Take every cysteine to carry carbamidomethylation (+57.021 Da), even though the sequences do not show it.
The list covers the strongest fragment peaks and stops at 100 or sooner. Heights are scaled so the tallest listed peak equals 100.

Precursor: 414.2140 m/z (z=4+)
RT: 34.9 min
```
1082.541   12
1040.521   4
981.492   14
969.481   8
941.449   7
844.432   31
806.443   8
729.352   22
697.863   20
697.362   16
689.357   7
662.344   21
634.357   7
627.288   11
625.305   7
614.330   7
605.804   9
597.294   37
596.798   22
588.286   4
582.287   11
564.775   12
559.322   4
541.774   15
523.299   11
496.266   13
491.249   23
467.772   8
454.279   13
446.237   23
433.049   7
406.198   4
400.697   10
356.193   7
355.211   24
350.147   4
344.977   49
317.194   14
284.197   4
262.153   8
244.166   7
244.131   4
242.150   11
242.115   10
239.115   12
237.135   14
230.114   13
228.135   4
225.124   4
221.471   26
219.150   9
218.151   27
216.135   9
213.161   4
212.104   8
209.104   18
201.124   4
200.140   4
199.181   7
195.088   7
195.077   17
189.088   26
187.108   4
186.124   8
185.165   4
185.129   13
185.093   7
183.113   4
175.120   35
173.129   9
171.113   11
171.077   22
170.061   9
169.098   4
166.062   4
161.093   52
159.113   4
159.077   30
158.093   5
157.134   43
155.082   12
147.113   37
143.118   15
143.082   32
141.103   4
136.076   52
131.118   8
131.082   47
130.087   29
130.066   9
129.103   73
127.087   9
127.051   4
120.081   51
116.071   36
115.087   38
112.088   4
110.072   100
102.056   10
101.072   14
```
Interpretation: TSAALQTHFNEVHAK [99%]
Formula: C72H112N22O23
Mass error: -0.1 ppm
Protein: Zinc finger homeobox protein 3 (ZFHX3, Q15911)
Residues: 1373-1387
Measured neutral mass: 1652.827 Da
Order not shown by the fragments: T1-S2, N10-E11
Matched peaks:
- Q immonium, 101.072
- E immonium, 102.056
- H immonium, 110.072
- F immonium, 120.081
- y1-H2O, 129.103
- y1-NH3, 130.087
- y1, 147.113
- a2, 161.093
- b2-H2O, 171.077
- b2, 189.088
- y2-H2O, 200.140
- y2-NH3, 201.124
- int(SAA-H2O), 212.104
- y2, 218.151
- int(SAA), 230.114
- b3-H2O, 242.115
- y3, 355.211
- y4, 454.279
- y8++, 491.249
- y9++, 541.774
- y10-H2O++, 596.798
- y10-NH3++, 597.294
- y10++, 605.804
- y11++, 662.344
- y12-NH3++, 689.357
- y6, 697.362
- y12++, 697.863
- y7, 844.432
- y8, 981.492
- y9, 1082.541

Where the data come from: Source organism: Homo sapiens. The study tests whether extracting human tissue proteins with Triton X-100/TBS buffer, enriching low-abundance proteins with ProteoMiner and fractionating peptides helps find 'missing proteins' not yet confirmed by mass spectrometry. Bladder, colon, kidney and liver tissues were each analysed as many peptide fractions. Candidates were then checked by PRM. Conditions of this sample: material: bladder tissue; method: LC-MS/MS, Q Exactive HF. The enzyme used for digestion was trypsin. The experiment used HCD for fragmentation.